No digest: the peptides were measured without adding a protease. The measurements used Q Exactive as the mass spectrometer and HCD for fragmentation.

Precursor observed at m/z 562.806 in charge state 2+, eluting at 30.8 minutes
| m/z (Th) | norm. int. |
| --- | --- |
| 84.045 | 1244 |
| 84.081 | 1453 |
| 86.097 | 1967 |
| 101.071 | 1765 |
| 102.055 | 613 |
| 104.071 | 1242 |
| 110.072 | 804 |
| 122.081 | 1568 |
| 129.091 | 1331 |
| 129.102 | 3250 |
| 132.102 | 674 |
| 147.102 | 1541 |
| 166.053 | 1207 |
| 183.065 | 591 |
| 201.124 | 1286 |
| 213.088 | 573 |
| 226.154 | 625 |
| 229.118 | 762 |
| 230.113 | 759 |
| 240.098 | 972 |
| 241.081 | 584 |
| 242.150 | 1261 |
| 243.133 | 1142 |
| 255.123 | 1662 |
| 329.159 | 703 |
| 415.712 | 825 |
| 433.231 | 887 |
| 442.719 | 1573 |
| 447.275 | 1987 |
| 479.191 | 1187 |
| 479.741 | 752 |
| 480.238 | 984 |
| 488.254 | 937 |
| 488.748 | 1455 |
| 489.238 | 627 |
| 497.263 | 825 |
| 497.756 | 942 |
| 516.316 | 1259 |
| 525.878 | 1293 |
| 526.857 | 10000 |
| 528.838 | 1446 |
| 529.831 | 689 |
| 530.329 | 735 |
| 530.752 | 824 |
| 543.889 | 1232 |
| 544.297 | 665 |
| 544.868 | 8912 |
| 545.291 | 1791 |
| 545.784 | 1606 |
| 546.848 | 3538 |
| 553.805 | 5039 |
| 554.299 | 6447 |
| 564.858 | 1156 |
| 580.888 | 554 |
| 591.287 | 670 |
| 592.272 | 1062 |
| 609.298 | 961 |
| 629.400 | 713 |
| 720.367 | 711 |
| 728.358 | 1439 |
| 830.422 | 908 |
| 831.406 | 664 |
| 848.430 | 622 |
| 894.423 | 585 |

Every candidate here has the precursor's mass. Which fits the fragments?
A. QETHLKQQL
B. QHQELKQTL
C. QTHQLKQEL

A, sequence QETHLKQQL.

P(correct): 99%
Fragment ions:
132.102,y1
516.316,y4
629.400,y5
609.298,b5
433.231,b7^2+
497.263,b8^2+
242.150,y2-18
243.133,y2-17
240.098,b2-18
241.081,b2-17
479.191,b4-17
591.287,b5-18
592.272,b5-17
720.367,b6-17
848.430,b7-17
488.254,b8-18^2+
488.748,b8-17^2+
101.071,a1
230.113,a2
553.805,precursor-18^2+
554.299,precursor-17^2+
84.045,Imm-E-18
84.081,Imm-K-17
86.097,Imm-L/I
102.055,Imm-E
110.072,Imm-H